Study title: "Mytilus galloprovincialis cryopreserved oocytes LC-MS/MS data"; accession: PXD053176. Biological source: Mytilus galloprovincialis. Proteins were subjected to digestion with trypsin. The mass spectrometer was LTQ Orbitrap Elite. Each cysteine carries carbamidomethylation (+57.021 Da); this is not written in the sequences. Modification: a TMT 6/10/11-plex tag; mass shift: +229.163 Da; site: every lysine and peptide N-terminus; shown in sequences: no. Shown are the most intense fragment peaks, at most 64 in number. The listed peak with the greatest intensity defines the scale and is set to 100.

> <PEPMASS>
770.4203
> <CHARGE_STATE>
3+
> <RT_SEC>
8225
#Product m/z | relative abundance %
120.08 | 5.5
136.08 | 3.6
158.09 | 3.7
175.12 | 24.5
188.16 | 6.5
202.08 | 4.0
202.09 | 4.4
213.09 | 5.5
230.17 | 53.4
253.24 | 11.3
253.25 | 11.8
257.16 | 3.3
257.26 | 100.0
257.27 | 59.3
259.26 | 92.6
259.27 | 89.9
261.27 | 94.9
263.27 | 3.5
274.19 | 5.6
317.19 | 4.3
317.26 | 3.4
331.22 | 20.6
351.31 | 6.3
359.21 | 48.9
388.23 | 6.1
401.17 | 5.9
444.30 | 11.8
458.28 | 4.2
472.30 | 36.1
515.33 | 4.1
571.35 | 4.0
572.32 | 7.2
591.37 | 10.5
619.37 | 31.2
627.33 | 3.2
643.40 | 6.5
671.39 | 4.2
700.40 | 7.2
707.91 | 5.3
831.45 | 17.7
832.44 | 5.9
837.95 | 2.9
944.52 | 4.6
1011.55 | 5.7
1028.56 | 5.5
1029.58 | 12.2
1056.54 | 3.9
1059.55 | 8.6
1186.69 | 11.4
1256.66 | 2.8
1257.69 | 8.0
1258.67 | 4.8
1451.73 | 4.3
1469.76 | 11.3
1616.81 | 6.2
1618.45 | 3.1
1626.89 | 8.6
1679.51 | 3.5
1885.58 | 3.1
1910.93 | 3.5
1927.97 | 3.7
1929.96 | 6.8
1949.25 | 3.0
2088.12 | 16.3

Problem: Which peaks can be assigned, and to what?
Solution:
230.17 → tag ion
359.21 → b(1)
472.30 → b(2)
619.37 → b(3)
175.12 → y(1)
331.22 → a(1)
831.45 → b(5)
444.30 → a(2)
591.37 → a(3)
1059.55 → b(7)
1626.89 → y(12)-CH4SO
700.40 → b(8)-NH3++
274.19 → y(2)
120.08 → immonium F
571.35 → y(5)-CH4SO
158.09 → y(1)-NH3
257.16 → y(2)-NH3
837.95 → b(10)++

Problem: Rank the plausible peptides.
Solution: ELFPDIDKEETLM[Oxidation]VR
Posterior probability: 99%

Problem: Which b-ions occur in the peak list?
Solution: b1, b2, b3, b5, b7 and b10.

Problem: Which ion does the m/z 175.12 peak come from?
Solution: At m/z 175.12 the ion is y(1), which denotes the last residue (R), charge 1+.